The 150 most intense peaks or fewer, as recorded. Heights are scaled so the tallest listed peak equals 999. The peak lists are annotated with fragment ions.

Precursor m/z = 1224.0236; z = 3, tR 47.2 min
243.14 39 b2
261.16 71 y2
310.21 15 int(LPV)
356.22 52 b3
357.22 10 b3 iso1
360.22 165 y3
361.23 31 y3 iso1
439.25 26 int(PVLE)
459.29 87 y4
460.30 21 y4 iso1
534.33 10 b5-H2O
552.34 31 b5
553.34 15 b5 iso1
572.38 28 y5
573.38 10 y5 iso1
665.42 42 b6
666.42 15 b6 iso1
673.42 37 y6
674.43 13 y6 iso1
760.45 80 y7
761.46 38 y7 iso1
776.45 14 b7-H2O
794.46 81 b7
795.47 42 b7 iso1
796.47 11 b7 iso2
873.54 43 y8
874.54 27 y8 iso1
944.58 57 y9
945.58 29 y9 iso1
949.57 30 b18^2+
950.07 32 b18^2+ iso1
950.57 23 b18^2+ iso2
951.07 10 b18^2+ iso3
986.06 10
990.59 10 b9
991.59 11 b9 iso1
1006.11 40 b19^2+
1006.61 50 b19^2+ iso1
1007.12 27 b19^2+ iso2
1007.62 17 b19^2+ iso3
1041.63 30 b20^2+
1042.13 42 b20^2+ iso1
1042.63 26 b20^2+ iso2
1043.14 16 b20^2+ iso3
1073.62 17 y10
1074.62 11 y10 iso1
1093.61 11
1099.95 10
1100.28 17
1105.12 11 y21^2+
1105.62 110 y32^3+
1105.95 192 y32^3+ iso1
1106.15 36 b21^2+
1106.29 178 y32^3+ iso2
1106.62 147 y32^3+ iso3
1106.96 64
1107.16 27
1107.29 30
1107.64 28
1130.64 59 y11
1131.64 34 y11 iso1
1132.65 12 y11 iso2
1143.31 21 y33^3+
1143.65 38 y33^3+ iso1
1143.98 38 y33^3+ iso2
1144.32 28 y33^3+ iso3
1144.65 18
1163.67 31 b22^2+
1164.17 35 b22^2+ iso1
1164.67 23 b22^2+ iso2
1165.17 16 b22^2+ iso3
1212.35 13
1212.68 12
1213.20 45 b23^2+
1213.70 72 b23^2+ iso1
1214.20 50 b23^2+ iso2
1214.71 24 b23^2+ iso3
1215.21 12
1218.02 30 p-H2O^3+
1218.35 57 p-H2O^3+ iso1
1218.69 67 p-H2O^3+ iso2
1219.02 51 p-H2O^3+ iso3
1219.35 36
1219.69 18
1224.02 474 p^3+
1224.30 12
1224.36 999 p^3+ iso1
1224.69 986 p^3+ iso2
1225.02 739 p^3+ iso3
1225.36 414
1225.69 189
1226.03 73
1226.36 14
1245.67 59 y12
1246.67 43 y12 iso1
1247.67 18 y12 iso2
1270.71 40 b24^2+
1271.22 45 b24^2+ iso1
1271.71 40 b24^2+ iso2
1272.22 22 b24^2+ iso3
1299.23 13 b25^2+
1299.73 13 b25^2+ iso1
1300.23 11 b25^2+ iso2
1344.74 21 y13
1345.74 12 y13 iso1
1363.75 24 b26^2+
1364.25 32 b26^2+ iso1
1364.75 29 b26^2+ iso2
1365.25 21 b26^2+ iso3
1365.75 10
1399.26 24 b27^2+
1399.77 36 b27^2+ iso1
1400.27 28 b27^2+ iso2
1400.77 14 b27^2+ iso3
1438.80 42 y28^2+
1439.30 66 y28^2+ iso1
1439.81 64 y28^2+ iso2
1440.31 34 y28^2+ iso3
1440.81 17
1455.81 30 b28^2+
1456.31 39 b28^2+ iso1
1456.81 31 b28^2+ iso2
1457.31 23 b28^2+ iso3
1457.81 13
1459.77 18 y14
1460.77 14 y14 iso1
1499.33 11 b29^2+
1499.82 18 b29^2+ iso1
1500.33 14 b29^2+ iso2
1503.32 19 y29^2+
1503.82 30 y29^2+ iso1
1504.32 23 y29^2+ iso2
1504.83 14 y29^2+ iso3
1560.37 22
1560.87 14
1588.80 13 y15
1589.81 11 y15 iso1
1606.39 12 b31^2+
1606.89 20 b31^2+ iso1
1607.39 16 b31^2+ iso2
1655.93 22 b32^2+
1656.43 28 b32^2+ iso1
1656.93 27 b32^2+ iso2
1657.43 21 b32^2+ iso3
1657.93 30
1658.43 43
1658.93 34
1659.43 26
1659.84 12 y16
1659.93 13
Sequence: ELLPVLEPVAQSGKPLLIIAEDVDGEALSTLVVNK - near certain
PTMs: none; Precursor mass error: -0.1 ppm; Share of listed intensity explained: 86%; Bonds covered: 23 of 34; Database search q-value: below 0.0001; Order taken from the database: E1-L2, P4-V5, P8-V9, A10-K14, P15-I18, N34-K35

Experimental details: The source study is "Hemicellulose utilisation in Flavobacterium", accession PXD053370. The material is from Flavobacterium sp. F52. The peptides result from digestion with trypsin. Measured on Orbitrap Fusion.